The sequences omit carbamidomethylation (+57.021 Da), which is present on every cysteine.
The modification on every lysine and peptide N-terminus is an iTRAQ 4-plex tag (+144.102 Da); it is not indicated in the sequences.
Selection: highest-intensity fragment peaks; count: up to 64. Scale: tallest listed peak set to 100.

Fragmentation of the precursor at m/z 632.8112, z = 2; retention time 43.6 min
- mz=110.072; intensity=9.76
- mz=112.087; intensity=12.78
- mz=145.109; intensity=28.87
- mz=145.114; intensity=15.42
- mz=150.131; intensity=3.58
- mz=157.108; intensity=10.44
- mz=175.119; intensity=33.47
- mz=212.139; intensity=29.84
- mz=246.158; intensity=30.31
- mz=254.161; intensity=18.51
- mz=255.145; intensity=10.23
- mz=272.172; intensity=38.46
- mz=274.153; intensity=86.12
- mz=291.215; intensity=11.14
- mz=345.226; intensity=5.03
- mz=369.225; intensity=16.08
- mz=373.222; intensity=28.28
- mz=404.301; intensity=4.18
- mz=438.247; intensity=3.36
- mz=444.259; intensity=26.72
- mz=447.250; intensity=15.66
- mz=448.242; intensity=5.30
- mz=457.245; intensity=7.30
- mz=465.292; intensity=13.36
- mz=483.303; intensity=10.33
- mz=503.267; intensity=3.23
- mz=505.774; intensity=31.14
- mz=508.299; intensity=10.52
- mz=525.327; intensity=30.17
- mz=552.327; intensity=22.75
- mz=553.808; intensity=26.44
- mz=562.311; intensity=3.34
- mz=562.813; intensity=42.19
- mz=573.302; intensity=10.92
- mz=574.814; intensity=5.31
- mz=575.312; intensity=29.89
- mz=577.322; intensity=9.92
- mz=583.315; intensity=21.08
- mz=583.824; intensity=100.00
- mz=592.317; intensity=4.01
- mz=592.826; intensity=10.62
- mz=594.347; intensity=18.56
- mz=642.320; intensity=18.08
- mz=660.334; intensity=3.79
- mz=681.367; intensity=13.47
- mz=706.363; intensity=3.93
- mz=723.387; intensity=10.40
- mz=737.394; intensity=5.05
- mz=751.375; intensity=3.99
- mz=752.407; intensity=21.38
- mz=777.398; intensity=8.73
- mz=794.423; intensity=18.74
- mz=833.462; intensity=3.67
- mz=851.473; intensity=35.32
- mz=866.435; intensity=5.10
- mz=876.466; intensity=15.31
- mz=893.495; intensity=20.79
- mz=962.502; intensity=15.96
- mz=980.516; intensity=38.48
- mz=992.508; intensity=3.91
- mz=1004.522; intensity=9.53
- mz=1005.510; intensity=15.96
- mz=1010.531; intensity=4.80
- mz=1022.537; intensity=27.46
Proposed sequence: EVAES(+79.97)PRPR
Est. probability: 99%
Modified residues: phosphorylation on S5
Elemental formula: C47[13C]3H86N16[15N]O19P
Theoretical neutral mass: 1263.6095 Da
Error: -1.3 ppm
Share of listed intensity explained: 51%
Bonds covered: 7 of 8
Source protein: Pleckstrin homology-like domain family B member 1 (Phldb1, Q6PDH0)
Organism: Mus musculus
Observed mass: 1263.608 Da
Residues whose order the peaks leave open: P6-R7
Ion assignments: 112.09 imm. R-NH3, 145.11 whole tag, 157.11 y1-H2O+, 175.12 y1+, 246.16 a1+, 254.16 y2-H2O+, 255.15 y2-NH3+, 272.17 y2+, 274.15 b1+, 345.23 a2+, 373.22 b2+, 444.26 b3+, 447.25 y8-H3PO4++, 448.24 b7-H3PO4++, 508.30 y4-NH3+, 525.33 y4+, 573.30 b4+, 583.82 precursor-H3PO4++, 594.35 y5-H3PO4+, 642.32 b5-H3PO4+, 723.39 y6-H3PO4+, 794.42 y7-H3PO4+, 893.50 y8-H3PO4+

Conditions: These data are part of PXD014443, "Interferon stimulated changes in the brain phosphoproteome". Organism of origin: Mus musculus. Sample conditions: material: primary astrocytes; extract: singly phosphorylated peptides; fraction: 2. Proteins were proteolysed with trypsin. Analysis was carried out on Q Exactive.